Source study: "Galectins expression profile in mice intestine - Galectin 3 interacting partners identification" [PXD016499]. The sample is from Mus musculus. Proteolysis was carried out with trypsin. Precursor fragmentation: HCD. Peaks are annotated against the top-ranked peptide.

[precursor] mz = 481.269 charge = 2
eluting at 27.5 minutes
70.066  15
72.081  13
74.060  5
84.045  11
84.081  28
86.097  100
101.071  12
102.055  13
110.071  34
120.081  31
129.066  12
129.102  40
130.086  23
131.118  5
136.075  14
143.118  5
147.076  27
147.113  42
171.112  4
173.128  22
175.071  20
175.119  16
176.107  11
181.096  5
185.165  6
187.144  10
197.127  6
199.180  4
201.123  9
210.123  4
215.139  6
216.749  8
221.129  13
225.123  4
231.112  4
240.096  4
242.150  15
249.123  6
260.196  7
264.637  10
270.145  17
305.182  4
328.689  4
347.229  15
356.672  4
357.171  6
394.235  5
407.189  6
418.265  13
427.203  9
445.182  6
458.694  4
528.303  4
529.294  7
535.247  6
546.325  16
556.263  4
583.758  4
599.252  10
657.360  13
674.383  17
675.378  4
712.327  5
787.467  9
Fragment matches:
y1+ 147.113
y5+ 546.325
b5+ 529.294
y1-H2O+ 129.102
y1-NH3+ 130.086
a1+ 74.060
immonium K-NH3 84.081
immonium L/I 86.097
Plausible peptides:
1) TKADINATK	favoured, 70%
2) TGKAGEALSK	outside chance, 10%